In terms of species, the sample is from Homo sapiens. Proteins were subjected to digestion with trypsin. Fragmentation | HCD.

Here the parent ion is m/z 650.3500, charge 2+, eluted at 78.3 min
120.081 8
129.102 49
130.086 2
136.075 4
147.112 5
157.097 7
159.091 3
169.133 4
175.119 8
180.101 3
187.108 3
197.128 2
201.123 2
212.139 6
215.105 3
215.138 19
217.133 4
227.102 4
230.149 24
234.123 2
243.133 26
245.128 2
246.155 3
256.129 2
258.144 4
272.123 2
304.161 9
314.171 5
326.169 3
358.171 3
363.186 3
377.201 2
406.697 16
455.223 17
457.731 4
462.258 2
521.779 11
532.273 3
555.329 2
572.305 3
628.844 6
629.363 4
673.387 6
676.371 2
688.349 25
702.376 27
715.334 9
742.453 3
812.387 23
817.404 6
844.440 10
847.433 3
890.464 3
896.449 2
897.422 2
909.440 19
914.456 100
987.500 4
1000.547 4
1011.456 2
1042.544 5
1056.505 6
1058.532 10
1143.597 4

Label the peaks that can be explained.
129.102: a1
157.097: b1
175.119: y1
230.149: a2
258.144: b2
304.161: y2
457.731: y8++
521.779: y9++
532.273: y4
572.305: y10++
702.376: y6
817.404: y7
896.449: y8-H2O
897.422: y8-NH3
914.456: y8
1042.544: y9
1143.597: y10

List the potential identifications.
(carb)-ITKPDGIVEER, highly likely, 90%

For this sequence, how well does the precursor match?
theoretical_mz=650.3488; error=+1.9 ppm.

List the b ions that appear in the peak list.
b1 and b2.

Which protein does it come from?
HCLS1-associated protein X-1 (HAX1, O00165), residues 216 to 226.